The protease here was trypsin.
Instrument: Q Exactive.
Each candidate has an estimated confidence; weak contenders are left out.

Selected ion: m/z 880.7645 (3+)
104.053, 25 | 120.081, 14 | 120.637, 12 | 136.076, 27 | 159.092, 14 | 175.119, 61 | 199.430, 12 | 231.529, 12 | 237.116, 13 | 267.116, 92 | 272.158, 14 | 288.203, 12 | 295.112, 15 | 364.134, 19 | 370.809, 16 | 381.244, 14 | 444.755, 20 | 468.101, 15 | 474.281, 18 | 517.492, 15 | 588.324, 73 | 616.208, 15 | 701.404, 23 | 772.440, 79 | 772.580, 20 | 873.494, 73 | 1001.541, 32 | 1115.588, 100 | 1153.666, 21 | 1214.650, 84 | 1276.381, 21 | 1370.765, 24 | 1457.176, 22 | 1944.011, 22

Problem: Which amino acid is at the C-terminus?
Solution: Residue: arginine (R).

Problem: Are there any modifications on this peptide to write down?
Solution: Yes, it carries carbamidomethylation on C11.

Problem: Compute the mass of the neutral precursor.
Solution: Taking the proton mass 1.00728 off the m/z and then multiplying by 3 gives 2639.272 Da.

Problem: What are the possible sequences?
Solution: MYSALEVANMC[Carbamidomethyl]GVVNQTAINWIR - 99%

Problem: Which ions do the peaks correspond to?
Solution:
104.053,immonium M
136.076,immonium Y
159.092,immonium W
175.119,y1
267.116,a2
272.158,internal SAL
288.203,y2
295.112,b2
364.134,b3-H2O
474.281,y3
588.324,y4
701.404,y5
772.440,y6
873.494,y7
1001.541,y8
1115.588,y9
1214.650,y10
1370.765,y12